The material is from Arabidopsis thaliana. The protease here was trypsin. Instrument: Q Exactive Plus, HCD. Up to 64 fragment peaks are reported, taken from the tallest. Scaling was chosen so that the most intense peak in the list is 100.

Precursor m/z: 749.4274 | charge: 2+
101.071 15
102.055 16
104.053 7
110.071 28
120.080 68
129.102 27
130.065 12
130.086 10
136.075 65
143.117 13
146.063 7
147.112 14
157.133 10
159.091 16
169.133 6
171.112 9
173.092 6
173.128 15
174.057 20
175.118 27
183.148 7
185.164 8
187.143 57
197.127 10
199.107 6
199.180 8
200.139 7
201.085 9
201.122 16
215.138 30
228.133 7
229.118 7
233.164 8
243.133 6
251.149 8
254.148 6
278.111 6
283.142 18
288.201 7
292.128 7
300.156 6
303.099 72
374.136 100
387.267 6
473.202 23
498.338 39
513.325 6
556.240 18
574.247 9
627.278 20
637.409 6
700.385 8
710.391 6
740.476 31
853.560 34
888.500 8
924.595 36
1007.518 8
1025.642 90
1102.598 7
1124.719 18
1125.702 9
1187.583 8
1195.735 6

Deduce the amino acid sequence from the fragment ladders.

The neutral mass of the precursor (m/z 749.4274, 2+) is 1496.840 Da.

y-ion series, C-terminus onward, starting at 19.018 (water plus a proton):
y1 175.118: +156.100 = R
y2 288.201: +113.083 = L/I
y4 498.338: +210.137 = a gap that fits L/I + P (order open)
y ion 740.476: +242.138 = a gap that fits E + L/I, or K + N (order open)
y ion 853.560: +113.084 = L/I
y ion 924.595: +71.035 = A
y ion 1025.642: +101.047 = T
y ion 1124.719: +99.077 = V
Beyond the last y ion, up to the whole peptide (MH+): 373.13 = a gap of unknown composition

Stepping through the b ions from the N-terminus, beginning from a proton (1.007):
b1 174.057: +173.050 = M with the terminal +42.01
b2 303.099: +129.042 = E
b3 374.136: +71.037 = A
b4 473.202: +99.066 = V
b5 574.247: +101.045 = T

Reading, N- to C-terminus: [+42.0106]-MEAVTAL[242.138][210.137]LR (unresolved stretches are given as masses). L stands for leucine or isoleucine, which have the same mass.

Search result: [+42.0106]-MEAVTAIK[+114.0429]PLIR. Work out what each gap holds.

K[+114.0429] weighs 242.138, for the gap of 242.138.
PL weighs 210.137, for the gap of 210.137.
Total: 1496.838 Da calculated, 1496.840 Da from the precursor.

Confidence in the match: 99%
Fragment ions: 102.055 -> imm. E | 104.053 -> imm. M | 143.117 -> int(AV-CO) | 146.063 -> a1 | 171.112 -> int(AV) | 173.092 -> int(TA) | 173.128 -> int(VT-CO) | 174.057 -> b1 | 175.118 -> y1 | 201.085 -> int(EA) | 201.122 -> int(VT) | 288.201 -> y2 | 300.156 -> int(EAV) | 303.099 -> b2 | 374.136 -> b3 | 473.202 -> b4 | 498.338 -> y4 | 513.325 -> y8++ | 556.240 -> b5-H2O | 574.247 -> b5 | 627.278 -> b6-H2O | 740.476 -> y5 | 853.560 -> y6 | 924.595 -> y7 | 1025.642 -> y8 | 1124.719 -> y9